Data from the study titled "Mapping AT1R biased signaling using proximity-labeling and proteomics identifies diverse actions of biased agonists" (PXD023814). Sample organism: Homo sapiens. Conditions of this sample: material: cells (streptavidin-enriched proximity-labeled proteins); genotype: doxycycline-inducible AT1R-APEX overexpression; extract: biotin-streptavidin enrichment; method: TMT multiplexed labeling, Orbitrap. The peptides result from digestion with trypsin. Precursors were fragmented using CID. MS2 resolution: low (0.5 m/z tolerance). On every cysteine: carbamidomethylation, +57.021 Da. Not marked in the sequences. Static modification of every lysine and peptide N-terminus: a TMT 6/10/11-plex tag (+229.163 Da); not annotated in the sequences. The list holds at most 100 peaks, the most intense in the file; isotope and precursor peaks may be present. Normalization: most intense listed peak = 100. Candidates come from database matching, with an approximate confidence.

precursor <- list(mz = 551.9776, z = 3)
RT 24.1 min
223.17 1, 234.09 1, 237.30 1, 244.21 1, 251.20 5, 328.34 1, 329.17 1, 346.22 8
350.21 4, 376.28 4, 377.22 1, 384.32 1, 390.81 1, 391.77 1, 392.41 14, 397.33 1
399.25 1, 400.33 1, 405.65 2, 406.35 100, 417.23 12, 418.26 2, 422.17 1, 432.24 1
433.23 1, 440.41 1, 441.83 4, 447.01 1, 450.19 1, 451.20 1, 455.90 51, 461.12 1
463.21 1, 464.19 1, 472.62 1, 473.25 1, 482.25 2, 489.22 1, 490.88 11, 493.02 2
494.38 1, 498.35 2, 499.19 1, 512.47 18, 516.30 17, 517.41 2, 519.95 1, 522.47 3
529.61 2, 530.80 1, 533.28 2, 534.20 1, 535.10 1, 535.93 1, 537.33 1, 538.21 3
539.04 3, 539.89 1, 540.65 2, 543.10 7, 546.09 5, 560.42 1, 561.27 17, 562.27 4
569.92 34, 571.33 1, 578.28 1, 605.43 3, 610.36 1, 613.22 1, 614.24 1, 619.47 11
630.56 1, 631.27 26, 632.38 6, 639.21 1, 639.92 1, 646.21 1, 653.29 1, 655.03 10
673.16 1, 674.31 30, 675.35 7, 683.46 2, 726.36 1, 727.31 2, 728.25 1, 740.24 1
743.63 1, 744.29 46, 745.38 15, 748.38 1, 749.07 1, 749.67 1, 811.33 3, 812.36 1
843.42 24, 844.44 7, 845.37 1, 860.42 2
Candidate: TTELHVLDVAGNR
Match confidence: confident
PTMs: only the fixed ones | Formula: C68[13C]4H121N20[15N]O23 | Calculated monoisotopic mass: 1652.9049 Da | Precursor mass error: +3.7 ppm | Matched intensity: 78% | Bond coverage: 8 of 12 | Neutral mass: 1652.911 Da
Annotated peaks:
- 346.22: y3
- 406.35: b5++
- 417.23: y4
- 418.26: y4 13C
- 455.90: b6++
- 490.88: y9++
- 512.47: b7++
- 516.30: y5
- 517.41: y5 13C
- 561.27: b3
- 562.27: b3 13C
- 569.92: b8++
- 619.47: b9++
- 631.27: y6
- 632.38: y6 13C
- 655.03: b10++
- 674.31: b4
- 675.35: b4 13C
- 744.29: y7
- 745.38: y7 13C
- 811.33: b5
- 812.36: b5 13C
- 843.42: y8
- 844.44: y8 13C